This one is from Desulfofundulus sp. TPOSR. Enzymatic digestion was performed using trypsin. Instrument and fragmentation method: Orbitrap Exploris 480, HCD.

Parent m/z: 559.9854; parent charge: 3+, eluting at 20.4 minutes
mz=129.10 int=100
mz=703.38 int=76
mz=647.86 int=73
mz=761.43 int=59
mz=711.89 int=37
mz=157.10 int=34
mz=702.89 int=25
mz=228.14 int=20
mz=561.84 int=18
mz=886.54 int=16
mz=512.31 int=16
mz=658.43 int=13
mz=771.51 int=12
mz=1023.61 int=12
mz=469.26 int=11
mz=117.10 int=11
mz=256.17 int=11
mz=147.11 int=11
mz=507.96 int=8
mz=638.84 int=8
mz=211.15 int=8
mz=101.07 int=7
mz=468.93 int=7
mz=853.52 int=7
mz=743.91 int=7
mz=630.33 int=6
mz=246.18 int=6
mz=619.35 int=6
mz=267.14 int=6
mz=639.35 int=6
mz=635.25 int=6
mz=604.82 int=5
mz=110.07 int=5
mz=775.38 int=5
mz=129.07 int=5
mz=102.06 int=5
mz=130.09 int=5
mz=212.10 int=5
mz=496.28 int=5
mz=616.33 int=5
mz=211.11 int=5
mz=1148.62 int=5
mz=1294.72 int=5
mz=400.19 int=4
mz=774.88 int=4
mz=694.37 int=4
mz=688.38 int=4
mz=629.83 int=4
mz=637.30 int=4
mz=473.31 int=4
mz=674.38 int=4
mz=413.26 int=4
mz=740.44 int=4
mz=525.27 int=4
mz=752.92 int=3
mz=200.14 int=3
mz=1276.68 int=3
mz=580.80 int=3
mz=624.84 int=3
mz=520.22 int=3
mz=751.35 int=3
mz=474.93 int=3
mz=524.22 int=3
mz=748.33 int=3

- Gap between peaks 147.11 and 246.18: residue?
  Measured gap 99.07 versus residue mass 99.07: a match to valine (V).

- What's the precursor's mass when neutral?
  1676.934 Da, found by subtracting 1.00728 from the m/z and multiplying the difference by 3.

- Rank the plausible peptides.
  #1 GVVQGDVHDIGKNLVK (confidence 0.99)

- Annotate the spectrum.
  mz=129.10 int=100 a2
mz=703.38 int=76 y13-17^2
mz=647.86 int=73 y12^2
mz=761.43 int=59 y14^2
mz=711.89 int=37 y13^2
mz=157.10 int=34 b2
mz=702.89 int=25 y13-18^2
mz=228.14 int=20 VQ internal
mz=561.84 int=18 y10^2
mz=886.54 int=16 y8
mz=512.31 int=16 y9^2
mz=658.43 int=13 y6
mz=771.51 int=12 y7
mz=1023.61 int=12 y9
mz=469.26 int=11 none
mz=117.10 int=11 none
mz=256.17 int=11 b3
mz=147.11 int=11 y1
mz=507.96 int=8 y14^3
mz=638.84 int=8 none
mz=211.15 int=8 none
mz=101.07 int=7 Q immonium
mz=468.93 int=7 none
mz=853.52 int=7 none
mz=743.91 int=7 none
mz=630.33 int=6 none
mz=246.18 int=6 y2
mz=619.35 int=6 y11^2
mz=267.14 int=6 none
mz=639.35 int=6 y12-17^2
mz=635.25 int=6 none
mz=604.82 int=5 none
mz=110.07 int=5 H immonium
mz=775.38 int=5 b8-17
mz=129.07 int=5 none
mz=102.06 int=5 none
mz=130.09 int=5 y1-17
mz=212.10 int=5 none
mz=496.28 int=5 none
mz=616.33 int=5 none
mz=211.11 int=5 none
mz=1148.62 int=5 none
mz=1294.72 int=5 y12
mz=400.19 int=4 VQGD internal
mz=774.88 int=4 none
mz=694.37 int=4 none
mz=688.38 int=4 none
mz=629.83 int=4 none
mz=637.30 int=4 none
mz=473.31 int=4 y4
mz=674.38 int=4 none
mz=413.26 int=4 none
mz=740.44 int=4 none
mz=525.27 int=4 none
mz=752.92 int=3 none
mz=200.14 int=3 VQ-28 internal
mz=1276.68 int=3 none
mz=580.80 int=3 none
mz=624.84 int=3 none
mz=520.22 int=3 none
mz=751.35 int=3 none
mz=474.93 int=3 none
mz=524.22 int=3 none
mz=748.33 int=3 none